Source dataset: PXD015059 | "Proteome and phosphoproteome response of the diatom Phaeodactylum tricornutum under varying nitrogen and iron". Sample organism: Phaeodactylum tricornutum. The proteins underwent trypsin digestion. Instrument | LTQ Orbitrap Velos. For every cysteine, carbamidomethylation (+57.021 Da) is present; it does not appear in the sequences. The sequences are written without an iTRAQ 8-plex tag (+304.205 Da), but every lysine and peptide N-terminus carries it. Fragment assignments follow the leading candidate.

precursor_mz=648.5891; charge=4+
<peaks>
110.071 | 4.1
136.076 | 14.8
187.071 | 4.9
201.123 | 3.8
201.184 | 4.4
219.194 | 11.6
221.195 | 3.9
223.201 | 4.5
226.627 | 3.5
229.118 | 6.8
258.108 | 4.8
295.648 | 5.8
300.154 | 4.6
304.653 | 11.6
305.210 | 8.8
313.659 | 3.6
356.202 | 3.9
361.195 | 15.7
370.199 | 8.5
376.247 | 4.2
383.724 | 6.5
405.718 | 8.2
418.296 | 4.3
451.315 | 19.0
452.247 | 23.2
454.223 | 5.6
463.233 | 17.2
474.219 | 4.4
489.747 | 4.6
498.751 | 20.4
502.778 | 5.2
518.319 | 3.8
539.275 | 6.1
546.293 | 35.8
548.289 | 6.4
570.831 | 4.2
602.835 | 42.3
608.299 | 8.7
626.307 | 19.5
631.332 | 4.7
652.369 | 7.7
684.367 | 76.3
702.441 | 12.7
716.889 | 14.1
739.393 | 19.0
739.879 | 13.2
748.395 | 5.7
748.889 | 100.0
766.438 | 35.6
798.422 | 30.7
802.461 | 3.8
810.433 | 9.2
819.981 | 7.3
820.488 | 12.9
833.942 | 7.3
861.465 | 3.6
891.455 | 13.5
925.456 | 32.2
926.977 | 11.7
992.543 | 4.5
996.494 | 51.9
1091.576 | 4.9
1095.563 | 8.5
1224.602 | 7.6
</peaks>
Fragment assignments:
m/z 451.315: y1
m/z 766.438: y4
m/z 383.724: y4 2+
m/z 502.778: y6 2+
m/z 1091.576: y7
m/z 546.293: y7 2+
m/z 602.835: y8 2+
m/z 684.367: y9 2+
m/z 748.889: y10 2+
m/z 798.422: y11 2+
m/z 833.942: y12 2+
m/z 891.455: y13 2+
m/z 926.977: y14 2+
m/z 452.247: b1
m/z 539.275: b2
m/z 626.307: b3
m/z 739.393: b4
m/z 810.433: b5
m/z 925.456: b6
m/z 996.494: b7
m/z 1095.563: b8
m/z 1224.602: b9
m/z 652.369: y3-NH3
m/z 702.441: y4-CH4SO
m/z 716.889: y10-CH4SO 2+
m/z 739.879: y10-H2O 2+
m/z 608.299: b3-H2O
m/z 861.465: b6-CH4SO
m/z 187.071: internal AD
m/z 201.123: internal SI
m/z 229.118: internal VE
m/z 258.108: internal ADA
m/z 300.154: internal IAD
m/z 110.071: immonium H
m/z 136.076: immonium Y
m/z 305.210: intact tag
Top candidate: M[+15.9949]SSIADAVEYISTHPM[+15.9949]AK (0.99)
Modifications: oxidation on M1 and oxidation on M16
Formula: C98[13C]14H183N27[15N]2O36S2
Monoisotopic mass: 2590.3232 Da
Precursor error: +1.6 ppm
Protein: Acyl carrier protein (ACPZ, B7FRC2)
Neutral mass: 2590.327 Da
Order taken from the database: T13-H14, P15-A17